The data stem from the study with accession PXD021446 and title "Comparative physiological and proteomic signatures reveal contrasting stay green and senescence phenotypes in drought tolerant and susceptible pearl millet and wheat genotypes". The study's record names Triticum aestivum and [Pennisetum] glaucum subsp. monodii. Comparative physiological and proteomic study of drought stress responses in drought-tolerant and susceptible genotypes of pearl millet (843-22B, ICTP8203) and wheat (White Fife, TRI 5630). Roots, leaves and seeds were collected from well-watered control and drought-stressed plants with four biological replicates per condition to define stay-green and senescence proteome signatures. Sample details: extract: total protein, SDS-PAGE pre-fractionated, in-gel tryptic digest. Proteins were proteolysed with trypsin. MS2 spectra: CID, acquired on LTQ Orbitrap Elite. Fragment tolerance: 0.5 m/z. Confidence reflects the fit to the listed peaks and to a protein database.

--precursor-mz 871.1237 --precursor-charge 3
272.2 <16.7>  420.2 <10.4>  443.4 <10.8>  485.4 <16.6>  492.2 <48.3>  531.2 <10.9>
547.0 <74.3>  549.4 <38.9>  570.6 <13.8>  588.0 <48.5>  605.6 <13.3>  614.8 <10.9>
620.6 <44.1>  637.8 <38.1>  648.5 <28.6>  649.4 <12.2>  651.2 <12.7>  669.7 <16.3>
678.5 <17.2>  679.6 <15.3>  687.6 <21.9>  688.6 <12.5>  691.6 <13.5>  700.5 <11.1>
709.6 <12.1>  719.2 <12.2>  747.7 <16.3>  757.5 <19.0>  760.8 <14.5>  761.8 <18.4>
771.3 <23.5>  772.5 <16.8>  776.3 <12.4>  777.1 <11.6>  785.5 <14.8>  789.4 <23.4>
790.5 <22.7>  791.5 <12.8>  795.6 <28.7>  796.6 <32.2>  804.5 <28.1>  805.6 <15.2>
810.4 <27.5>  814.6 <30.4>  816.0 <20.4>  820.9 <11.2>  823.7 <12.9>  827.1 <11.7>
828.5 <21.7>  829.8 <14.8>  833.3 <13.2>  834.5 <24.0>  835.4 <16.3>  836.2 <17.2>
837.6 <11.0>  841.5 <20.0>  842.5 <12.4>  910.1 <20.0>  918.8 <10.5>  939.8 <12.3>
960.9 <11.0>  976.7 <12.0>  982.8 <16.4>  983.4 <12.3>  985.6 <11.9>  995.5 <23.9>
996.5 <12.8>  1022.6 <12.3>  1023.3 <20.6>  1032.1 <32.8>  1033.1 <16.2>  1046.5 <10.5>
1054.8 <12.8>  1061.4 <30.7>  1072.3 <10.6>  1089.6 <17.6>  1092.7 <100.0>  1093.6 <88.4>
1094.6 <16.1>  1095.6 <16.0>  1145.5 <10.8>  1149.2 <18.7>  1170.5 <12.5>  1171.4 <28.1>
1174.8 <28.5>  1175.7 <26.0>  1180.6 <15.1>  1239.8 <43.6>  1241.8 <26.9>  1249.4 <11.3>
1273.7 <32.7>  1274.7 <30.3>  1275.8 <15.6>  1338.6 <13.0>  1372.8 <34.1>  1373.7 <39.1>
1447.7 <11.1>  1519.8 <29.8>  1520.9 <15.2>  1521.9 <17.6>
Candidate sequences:
#1 LIAEAAGYGSQLVVFPEAFVGGYPR [very high]
PTMs: none
Monoisotopic mass: 2610.3482 Da
Share of listed intensity explained: 40%
Bond coverage: 12 of 24
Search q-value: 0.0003
Order not shown by the fragments: L1-Y8, G9-Q11, E17-A18, G22-Y23, P24-R25
Peak identities:
1092.7: y10+
547.0: y10++
588.0: b12++
492.2: y4+
620.6: y11++
1239.8: y11+
549.4: y5+
637.8: b13++
1372.8: b14+
1032.1: b20++
1273.7: b13+
1274.7: b13+ 13C
795.6: y7+
648.5: y6+
1174.8: b12+
1175.7: b12+ 13C
995.5: y9+
789.4: b8+
828.5: b9-H2O+
1023.3: b20-H2O++
272.2: y2+
982.8: b19++
760.8: b15++
996.5: y9+ 13C
776.3: y14++
649.4: y6+ 13C